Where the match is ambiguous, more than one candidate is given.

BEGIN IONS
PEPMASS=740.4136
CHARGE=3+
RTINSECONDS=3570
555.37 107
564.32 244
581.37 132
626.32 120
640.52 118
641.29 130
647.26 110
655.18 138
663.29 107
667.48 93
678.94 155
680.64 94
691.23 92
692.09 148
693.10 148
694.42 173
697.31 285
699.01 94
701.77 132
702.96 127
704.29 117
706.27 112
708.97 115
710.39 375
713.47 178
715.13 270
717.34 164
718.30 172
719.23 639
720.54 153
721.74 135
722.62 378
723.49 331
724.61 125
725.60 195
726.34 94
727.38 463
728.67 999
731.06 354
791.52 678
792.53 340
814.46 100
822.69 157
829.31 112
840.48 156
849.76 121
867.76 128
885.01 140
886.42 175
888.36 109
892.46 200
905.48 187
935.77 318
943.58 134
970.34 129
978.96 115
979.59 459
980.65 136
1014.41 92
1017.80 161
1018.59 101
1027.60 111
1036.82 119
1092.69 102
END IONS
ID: GAD[Carbamidomethyl]TNVRDKLLSTPLHVAVR, 0.20 / GADTNVRD[Carbamidomethyl]KLLSTPLHVAVR, 0.15 / [Carbamidomethyl]-GADTNVRDKLLSTPLHVAVR, 0.15 / GADTNVRDK[Carbamidomethyl]LLSTPLHVAVR, 0.05 / other, 0.45
Same sequence; the site is what is uncertain.
Matched peaks, assuming the first:
| m/z | ion |
|---|---|
| 564.32 | b10²⁺ or y5-NH3 |
| 581.37 | y5 |
| 667.48 | y12²⁺ |
| 694.42 | y6 |
| 715.13 | b13²⁺ |
| 791.52 | y7 |
| 792.53 | y7 isotope |
| 886.42 | b8 |
| 892.46 | y8 |
| 979.59 | y9 |
| 980.65 | y9 isotope |
| 1092.69 | y10 |

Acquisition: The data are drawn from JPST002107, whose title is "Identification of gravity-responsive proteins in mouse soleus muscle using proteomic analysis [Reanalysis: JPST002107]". The biological material was derived from Mus musculus. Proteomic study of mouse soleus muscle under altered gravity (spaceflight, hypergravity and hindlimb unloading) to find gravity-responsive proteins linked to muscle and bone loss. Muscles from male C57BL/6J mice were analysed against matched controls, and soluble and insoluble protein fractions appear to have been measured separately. The sample: strain: C57BL/6J; material: soleus muscle; treatment: hypergravity. Proteins were cut into peptides with trypsin. Spectra were acquired on LTQ Orbitrap Elite. Fragment m/z values are accurate only to about 0.5.